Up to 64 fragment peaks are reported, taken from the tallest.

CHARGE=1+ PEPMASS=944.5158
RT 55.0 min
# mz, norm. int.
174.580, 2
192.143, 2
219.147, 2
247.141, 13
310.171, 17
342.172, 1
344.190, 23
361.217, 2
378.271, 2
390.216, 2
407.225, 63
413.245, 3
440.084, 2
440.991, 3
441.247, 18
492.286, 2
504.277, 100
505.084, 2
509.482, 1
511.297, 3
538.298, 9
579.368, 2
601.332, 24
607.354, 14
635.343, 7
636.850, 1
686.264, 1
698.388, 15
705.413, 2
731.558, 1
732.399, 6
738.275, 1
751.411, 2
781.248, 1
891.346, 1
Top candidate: FVPPPPPPP [98%]
Modifications: none
Theoretical neutral mass: 943.5167 Da
Mass error: -8.7 ppm
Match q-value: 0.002
From protein: Submaxillary gland androgen-regulated protein 3B (SMR3B, P02814)
Location: 45-53
Protein's organism: Homo sapiens
Neutral mass: 943.509 Da
Stretches of unproven order: F1-V2
Fragment assignments: a2 at 219.147, b2 at 247.141, y3 at 310.171, b3 at 344.190, y4 at 407.225, a4 at 413.245, b4 at 441.247, y5 at 504.277, b5 at 538.298, y6 at 601.332, a6 at 607.354, b6 at 635.343, y7 at 698.388, b7 at 732.399

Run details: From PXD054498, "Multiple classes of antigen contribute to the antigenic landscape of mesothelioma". The specimen is from Homo sapiens. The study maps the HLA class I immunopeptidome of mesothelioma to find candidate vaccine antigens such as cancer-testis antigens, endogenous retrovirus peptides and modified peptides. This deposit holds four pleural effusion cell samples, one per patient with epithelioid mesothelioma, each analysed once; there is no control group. Sample conditions: material: pleural effusion cells; clinical group: epithelioid malignant pleural mesothelioma; extract: HLA class I peptides (W6/32 immunoprecipitation). Peptides analyzed as is, no protease digest. What were the spectra measured on? Bruker Daltonics timsTOF series.